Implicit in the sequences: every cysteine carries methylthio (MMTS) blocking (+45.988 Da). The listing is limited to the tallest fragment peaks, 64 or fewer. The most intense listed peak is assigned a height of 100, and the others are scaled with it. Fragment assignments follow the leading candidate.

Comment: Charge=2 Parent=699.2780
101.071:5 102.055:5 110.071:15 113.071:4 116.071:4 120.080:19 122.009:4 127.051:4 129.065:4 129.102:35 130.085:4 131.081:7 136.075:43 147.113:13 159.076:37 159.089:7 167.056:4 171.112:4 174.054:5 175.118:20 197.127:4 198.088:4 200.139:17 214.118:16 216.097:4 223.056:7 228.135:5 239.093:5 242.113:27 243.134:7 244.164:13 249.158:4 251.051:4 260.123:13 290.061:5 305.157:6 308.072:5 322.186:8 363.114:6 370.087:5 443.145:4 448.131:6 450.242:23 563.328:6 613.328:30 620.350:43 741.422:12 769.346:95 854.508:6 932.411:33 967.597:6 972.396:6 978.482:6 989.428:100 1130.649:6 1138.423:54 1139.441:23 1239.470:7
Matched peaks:
ion	m/z
y8	989.428
y6	769.346
y9	1138.423
imm. Y	136.075
y5	620.350
b2	159.076
y7	932.411
b3-H2O	242.113
y3	450.242
y1	175.118
imm. F	120.080
b3	260.123
y2	322.186
internal TC-CO	223.056
a2	131.081
y10	1239.470
y8-NH3	972.396
y2-NH3	305.157
b5-H2O	448.131
y4	563.328
internal CGY	370.087
imm. Q	101.071
internal GTC	308.072
internal GTC-H2O	290.061
internal GL	171.112
internal TC	251.051
Interpretation: TGTCGYCGLQFR (0.99)
Mods: only the fixed ones | Calculated monoisotopic mass: 1396.5396 Da | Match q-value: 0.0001 | From protein: NADH dehydrogenase [ubiquinone] iron-sulfur protein 6, mitochondrial (NDUFS6, O75380) | Location: 109-120 | Taxon: Homo sapiens | Precursor neutral mass: 1396.541 Da | Order not shown by the fragments: T1-G2

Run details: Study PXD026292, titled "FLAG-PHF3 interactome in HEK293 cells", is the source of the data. The sample is from Homo sapiens. Cleavage enzyme: trypsin. The mass spectrometer used was Q Exactive, with HCD as the fragmentation method.